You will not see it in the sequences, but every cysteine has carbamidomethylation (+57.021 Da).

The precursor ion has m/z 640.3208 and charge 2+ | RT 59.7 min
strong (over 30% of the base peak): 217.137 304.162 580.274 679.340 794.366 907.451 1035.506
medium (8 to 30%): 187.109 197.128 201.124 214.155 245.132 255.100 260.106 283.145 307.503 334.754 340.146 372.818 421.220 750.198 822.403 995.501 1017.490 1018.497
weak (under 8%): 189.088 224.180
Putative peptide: LMQLDVFEER [very high, 99%]
PTMs: none
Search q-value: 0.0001
Protein: C2 domain-containing protein (LMXM_14_1440, E9APZ2)
Measured neutral mass: 1278.627 Da
Stretches of unproven order: L1-M2, F7-E8, E9-R10
Fragment ions: 304.162 y2 +ER; 580.274 y4 +FE; 679.340 y5 +V; 794.366 y6 +D; 907.451 y7 +L; 1035.506 y8 +Q; 245.132 b2 +LM; 1017.490 y8-H2O; 217.137 a2; 260.106 internal MQ; 1018.497 y8-H2O iso1

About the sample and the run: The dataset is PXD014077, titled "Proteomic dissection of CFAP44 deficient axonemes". Sample origin: Leishmania mexicana MHOM/GT/2001/U1103. Recorded for this sample: strain: MHOM/GT/2001/U1103 Cas9 T7; material: flagellar skeletons (axonemes) of promastigotes; genotype: parental (Cas9 T7); extract: detergent- and salt-insoluble flagellar skeleton fraction. The digesting enzyme was trypsin. Fragment spectra were generated by HCD and measured on Q Exactive.